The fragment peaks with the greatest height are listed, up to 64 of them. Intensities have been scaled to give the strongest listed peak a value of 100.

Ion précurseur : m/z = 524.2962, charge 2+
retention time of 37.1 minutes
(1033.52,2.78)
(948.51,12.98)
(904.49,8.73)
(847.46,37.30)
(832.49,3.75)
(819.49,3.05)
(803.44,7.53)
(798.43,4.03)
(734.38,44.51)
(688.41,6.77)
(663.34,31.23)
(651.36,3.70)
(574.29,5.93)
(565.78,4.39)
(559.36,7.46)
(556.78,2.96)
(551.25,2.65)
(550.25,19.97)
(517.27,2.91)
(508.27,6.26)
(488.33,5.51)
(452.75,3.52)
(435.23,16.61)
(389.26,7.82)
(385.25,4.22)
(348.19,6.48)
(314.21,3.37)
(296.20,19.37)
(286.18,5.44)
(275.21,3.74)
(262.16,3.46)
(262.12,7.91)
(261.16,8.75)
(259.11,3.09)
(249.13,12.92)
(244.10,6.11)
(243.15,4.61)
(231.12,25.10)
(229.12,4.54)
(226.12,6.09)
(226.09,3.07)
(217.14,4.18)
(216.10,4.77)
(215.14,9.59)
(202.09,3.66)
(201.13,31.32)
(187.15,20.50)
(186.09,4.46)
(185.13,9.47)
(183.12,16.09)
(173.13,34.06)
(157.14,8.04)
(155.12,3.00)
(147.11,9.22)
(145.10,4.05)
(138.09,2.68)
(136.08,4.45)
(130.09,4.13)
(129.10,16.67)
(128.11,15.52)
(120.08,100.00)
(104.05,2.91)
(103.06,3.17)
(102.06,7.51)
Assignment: VTLAIDSSNK [99%]
Elemental formula: C44H78N12O17
Monoisotopic mass: 1046.5608 Da
Bonds covered: 9 of 9
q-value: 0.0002
From protein: tRNA (Adenosine(37)-N6)-threonylcarbamoyltransferase complex dimerization subunit type 1 TsaB (tsaB, A0A1D2L2W7)
Position in protein: 2-11
Organism: Brochothrix thermosphacta
Peaks accounted for:
mz,ion
147.11,y1
261.16,y2
348.19,y3
435.23,y4
550.25,y5
663.34,y6
734.38,y7
847.46,y8
948.51,y9
201.13,b2
314.21,b3
385.25,b4
129.10,y1-H2O
130.09,y1-NH3
243.15,y2-H2O
183.12,b2-H2O
296.20,b3-H2O
173.13,a2
157.14,internal-LA-CO
185.13,internal-LA
187.15,internal-TL-CO
202.09,internal-SN
215.14,internal-TL
229.12,internal-ID
286.18,internal-TLA
Further peaks fit a co-eluting peptide: EFFNETDEAVNKK, 3+, precursor 524.26. Ions: y2 275.21, y3 389.26, y5 559.36, y6 688.41, y7 803.44, y8 904.49

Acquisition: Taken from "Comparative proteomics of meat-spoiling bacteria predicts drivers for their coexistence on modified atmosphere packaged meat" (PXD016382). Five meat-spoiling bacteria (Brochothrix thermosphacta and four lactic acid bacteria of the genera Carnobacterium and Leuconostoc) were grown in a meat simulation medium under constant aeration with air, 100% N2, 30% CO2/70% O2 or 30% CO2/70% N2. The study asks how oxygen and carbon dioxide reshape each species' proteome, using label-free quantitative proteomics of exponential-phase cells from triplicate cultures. The sample: material: bacterial cells; medium: meat simulation medium; time: exponential growth phase. Cleavage enzyme: trypsin. Setup: Q Exactive HF-X, HCD.